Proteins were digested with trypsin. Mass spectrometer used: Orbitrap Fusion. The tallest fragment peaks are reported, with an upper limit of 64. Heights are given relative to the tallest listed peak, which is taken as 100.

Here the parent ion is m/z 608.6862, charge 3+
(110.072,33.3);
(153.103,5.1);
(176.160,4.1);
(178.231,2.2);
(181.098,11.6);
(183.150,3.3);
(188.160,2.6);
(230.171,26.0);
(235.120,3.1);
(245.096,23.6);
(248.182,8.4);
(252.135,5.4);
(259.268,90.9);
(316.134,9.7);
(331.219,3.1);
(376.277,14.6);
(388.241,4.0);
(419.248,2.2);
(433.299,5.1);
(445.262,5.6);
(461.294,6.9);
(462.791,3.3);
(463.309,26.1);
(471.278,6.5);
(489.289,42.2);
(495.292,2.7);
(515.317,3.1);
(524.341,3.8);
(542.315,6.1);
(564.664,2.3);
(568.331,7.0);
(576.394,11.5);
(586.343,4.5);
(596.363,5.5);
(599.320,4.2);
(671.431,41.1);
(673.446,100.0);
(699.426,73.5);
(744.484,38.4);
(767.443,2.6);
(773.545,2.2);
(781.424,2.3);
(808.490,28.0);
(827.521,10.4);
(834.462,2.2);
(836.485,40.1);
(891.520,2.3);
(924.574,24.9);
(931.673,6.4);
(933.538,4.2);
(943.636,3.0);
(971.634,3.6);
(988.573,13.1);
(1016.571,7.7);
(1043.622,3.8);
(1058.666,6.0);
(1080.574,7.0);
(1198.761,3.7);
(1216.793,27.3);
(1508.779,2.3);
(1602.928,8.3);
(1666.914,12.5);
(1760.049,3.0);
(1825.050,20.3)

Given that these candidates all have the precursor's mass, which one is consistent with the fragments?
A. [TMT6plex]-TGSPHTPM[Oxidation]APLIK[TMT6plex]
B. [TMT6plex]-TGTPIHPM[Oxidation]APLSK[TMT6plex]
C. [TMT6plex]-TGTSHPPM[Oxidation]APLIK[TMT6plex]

B
b and y ion matches: 3 for A, 15 for B and 4 for C.

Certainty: 99%
Ion assignments: H immonium = 110.072, cleaved tag = 230.171, int(HP) = 235.120, int(PM[Oxidation]) = 245.096, int(PM[Oxidation]A) = 316.134, b1 = 331.219, y1 = 376.277, b2 = 388.241, a3 = 461.294, y2 = 463.309, b3-H2O = 471.278, b3 = 489.289, b4-H2O = 568.331, y3 = 576.394, b4 = 586.343, a5 = 671.431, y4 = 673.446, b5 = 699.426, y5 = 744.484, a6 = 808.490, y6-CH4SO = 827.521, b6 = 836.485, y6 = 891.520, y7-CH4SO = 924.574, b7 = 933.538, y7 = 988.573, b8-CH4SO = 1016.571, b8 = 1080.574